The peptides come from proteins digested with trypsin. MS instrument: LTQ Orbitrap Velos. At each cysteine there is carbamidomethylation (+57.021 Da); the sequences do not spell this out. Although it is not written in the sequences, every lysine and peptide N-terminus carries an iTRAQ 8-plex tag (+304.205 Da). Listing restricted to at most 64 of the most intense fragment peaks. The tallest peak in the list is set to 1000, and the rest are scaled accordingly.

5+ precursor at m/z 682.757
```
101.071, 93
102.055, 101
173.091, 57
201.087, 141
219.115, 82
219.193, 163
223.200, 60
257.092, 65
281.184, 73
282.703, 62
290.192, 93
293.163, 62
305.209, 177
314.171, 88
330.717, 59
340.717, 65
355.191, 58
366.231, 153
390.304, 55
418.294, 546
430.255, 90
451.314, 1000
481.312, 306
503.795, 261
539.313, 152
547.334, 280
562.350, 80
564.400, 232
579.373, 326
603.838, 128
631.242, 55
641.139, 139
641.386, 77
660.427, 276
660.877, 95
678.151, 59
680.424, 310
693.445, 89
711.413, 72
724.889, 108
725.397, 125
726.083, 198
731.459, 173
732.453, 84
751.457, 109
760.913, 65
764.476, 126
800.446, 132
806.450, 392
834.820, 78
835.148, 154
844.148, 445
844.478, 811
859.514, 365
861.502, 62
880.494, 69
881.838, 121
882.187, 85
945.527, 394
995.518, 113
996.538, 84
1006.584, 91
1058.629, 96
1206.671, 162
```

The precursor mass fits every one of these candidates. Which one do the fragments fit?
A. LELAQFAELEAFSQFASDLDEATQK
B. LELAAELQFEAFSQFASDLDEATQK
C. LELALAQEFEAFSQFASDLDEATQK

The answer is A, LELAQFAELEAFSQFASDLDEATQK.

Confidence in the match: 0.99
Peak assignments: {"101.071": "Imm-Q", "102.055": "Imm-E", "290.192": "y2 2+", "305.209": "cleaved tag", "314.171": "int. ELA", "340.717": "y3 2+", "390.304": "a1", "418.294": "b1", "451.314": "y1", "547.334": "b2", "562.350": "y2-NH3", "579.373": "y2", "660.427": "b3", "680.424": "y3", "731.459": "b4", "751.457": "y4", "859.514": "b5", "880.494": "y5", "995.518": "y6", "1006.584": "b6", "1206.671": "b8"}